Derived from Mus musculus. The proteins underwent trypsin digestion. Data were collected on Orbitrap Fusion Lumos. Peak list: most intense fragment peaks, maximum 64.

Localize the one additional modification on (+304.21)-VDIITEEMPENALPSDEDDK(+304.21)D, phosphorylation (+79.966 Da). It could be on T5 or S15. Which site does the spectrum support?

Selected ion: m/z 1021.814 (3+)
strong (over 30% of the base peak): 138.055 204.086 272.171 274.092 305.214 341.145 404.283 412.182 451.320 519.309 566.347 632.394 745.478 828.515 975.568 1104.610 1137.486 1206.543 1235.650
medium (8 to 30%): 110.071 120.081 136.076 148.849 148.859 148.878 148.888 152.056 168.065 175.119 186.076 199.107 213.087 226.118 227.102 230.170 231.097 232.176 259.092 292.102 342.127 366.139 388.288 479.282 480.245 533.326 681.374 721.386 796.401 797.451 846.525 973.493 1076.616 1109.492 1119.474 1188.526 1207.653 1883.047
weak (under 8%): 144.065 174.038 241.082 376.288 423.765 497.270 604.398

For b6 at 975.568, b7 at 1104.610 and b8 at 1235.650, S15 gives a match and placement on T5 gives none. The position is S15, as in (+304.21)-VDIITEEMPENALPS(+79.97)DEDDK(+304.21)D.

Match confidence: 0.99
Identified fragments:
internal PE-CO	199.11
internal TE-H2O	213.09
internal PE	227.10
internal TE	231.10
internal EE-H2O	241.08
internal EE	259.09
whole tag	305.21
internal PEN	341.15
a1	376.29
b1	404.28
internal PENA	412.18
b2	519.31
y2	566.35
a3	604.40
b3	632.39
y3	681.37
b4	745.48
y4	796.40
b5-H2O	828.52
b5	846.53
b6	975.57
a7	1076.62
b7	1104.61
y7-H3PO4	1109.49
y8-H3PO4	1206.54
a8	1207.65
b8	1235.65